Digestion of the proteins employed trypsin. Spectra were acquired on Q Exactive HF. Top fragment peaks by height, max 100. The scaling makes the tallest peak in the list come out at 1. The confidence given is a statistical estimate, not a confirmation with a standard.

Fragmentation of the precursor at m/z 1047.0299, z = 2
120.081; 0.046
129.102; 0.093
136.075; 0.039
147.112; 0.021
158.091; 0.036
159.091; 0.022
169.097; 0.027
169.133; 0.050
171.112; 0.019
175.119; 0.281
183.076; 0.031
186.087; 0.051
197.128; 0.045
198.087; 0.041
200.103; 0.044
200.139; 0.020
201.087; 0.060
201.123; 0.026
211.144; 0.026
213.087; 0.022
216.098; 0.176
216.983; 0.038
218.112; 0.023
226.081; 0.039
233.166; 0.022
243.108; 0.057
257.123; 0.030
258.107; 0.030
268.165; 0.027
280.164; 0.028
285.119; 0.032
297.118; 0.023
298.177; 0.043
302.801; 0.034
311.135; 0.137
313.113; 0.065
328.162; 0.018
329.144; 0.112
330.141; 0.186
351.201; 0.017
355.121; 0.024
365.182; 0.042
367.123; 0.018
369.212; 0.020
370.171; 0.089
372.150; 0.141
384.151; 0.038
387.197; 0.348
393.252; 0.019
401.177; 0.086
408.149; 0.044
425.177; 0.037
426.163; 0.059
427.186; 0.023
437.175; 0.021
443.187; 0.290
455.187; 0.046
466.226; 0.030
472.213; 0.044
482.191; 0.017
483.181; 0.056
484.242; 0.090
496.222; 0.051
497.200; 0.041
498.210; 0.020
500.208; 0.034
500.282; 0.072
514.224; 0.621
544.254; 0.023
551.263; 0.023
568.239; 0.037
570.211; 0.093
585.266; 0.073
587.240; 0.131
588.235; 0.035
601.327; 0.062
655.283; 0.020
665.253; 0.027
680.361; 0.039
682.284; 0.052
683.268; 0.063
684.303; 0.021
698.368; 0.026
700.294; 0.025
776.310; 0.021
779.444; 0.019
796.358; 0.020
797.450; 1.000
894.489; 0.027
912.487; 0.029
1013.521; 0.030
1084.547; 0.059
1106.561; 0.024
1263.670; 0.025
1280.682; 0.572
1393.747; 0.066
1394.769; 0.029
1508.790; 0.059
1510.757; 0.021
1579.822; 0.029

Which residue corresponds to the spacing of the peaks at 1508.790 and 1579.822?
The step is 71.032; alanine (A) has residue mass 71.037 and matches it.

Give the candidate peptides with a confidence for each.
1) [Acetyl]-ASQNAADIPVATDPVTLPDR [99%]

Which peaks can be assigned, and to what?
| m/z | ion |
|---|---|
| 797.450 | y7 |
| 514.224 | b5 |
| 1280.682 | y12 |
| 387.197 | y3 |
| 443.187 | b4 |
| 175.119 | y1 |
| 330.141 | internal-SQN |
| 216.098 | internal-SQ |
| 372.150 | internal-NAAD |
| 311.135 | b3-H2O |
| 329.144 | b3 |
| 484.242 | internal-PVATD |
| 370.171 | y3-NH3 |
| 401.177 | internal-SQNA |
| 585.266 | b6 |
| 500.282 | y4 |
| 1393.747 | y13 |
| 683.268 | b7-NH3 |
| 601.327 | y5 |
| 201.087 | b2 |
| 1084.547 | y10 |
| 1508.790 | y14 |
| 426.163 | b4-NH3 |
| 243.108 | internal-QN |
| 682.284 | b7-H2O |
| 186.087 | internal-NA |
| 169.133 | internal-PV-CO |
| 197.128 | internal-PV |
| 298.177 | internal-PVT |
| 198.087 | internal-SQ-H2O |
| 497.200 | b5-NH3 |
| 425.177 | b4-H2O |
| 568.239 | b6-NH3 |
| 158.091 | y1-NH3 |
| 183.076 | b2-H2O |
| 258.107 | internal-AAD |
| 1013.521 | y9 |
| 257.123 | internal-NAA |
| 1579.822 | y15 |
| 912.487 | y8 |
| 280.164 | internal-PVT-H2O |
| 268.165 | internal-PVA |
| 201.123 | internal-VT |
| 211.144 | internal-IP |
| 1263.670 | y12-NH3 |
| 700.294 | b7 |
| 213.087 | internal-DP |
| 369.212 | internal-PVAT |
| 779.444 | y7-H2O |
| 171.112 | internal-VA |

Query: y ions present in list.
y1, y3, y4, y5, y7, y8, y9, y10, y12, y13, y14 and y15.